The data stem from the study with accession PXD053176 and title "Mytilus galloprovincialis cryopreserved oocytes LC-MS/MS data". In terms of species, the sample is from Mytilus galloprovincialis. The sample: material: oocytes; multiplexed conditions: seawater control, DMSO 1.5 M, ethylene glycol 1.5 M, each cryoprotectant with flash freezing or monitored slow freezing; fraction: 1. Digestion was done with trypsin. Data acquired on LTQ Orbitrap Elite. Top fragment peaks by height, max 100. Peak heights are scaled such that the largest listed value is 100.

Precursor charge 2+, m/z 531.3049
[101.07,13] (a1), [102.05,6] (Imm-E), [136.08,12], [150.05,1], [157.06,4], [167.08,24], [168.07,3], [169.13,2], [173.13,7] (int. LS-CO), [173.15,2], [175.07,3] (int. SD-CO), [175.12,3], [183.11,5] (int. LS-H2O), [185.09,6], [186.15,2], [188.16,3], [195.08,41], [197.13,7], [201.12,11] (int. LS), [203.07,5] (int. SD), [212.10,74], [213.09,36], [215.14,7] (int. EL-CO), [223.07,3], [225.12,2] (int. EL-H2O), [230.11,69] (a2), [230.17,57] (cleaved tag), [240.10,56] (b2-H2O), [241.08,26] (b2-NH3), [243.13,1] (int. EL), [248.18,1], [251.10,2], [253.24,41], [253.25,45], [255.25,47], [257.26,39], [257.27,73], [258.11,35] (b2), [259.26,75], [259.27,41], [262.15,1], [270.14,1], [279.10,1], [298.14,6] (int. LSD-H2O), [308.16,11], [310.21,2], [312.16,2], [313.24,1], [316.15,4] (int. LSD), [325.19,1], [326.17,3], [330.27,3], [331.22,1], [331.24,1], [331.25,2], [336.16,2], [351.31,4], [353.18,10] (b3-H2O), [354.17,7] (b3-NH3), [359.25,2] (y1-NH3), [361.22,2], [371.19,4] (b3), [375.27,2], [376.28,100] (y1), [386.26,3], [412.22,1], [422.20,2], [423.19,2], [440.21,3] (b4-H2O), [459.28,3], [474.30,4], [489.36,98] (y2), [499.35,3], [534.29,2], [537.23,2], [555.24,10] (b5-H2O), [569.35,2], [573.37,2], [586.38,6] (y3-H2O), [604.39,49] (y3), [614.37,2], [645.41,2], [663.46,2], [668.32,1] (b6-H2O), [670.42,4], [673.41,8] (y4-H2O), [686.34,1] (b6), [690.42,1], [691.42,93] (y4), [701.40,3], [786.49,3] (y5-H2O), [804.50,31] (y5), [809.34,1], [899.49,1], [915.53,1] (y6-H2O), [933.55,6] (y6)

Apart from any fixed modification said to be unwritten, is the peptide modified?
Yes, the peptide has a TMT 6/10/11-plex tag on K7.

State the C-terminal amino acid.
Lysine (K)

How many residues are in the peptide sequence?
Its length is 7 residues.

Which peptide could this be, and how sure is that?
QELSDLK[TMT6plex]
Certainty: 0.99

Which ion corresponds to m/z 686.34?
m/z 686.34 represents b6, namely the first 6 residues (QELSDL), charge 1+.

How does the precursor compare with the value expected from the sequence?
The calculated m/z is 531.3056, so the error is -1.4 ppm.

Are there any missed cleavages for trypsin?
Count: 0.

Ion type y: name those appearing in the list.
y1, y2, y3, y4, y5 and y6.